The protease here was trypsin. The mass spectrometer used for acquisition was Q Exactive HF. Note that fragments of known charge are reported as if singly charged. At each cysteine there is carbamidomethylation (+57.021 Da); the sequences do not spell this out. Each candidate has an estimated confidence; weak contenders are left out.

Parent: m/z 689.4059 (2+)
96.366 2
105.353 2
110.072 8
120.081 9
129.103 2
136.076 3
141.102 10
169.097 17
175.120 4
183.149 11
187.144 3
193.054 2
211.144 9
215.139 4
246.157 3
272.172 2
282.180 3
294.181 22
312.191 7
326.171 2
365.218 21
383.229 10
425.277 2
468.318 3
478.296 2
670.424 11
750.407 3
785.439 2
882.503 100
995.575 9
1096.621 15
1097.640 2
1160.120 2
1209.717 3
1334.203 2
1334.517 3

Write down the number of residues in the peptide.
It has 13 residues.

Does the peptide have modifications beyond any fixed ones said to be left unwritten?
The answer is no.

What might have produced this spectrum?
APITIPDITALPR
ID confidence: very strong, 99%

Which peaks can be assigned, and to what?
175.120 = y1 | 272.172 = y2 | 670.424 = y6 | 882.503 = y8 | 995.575 = y9 | 1096.621 = y10 | 1209.717 = y11 | 169.097 = b2 | 282.180 = b3 | 383.229 = b4 | 365.218 = b4-H2O | 478.296 = b5-H2O | 141.102 = a2 | 183.149 = int(PI-CO) | 187.144 = int(IT-CO) | 211.144 = int(PI) | 215.139 = int(IT) | 294.181 = int(PIT-H2O) | 312.191 = int(PIT) | 326.171 = int(IPD) | 425.277 = int(PITI)

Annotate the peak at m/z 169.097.
The signal at m/z 169.097 corresponds to b2, namely the first 2 residues (AP), charge 1+.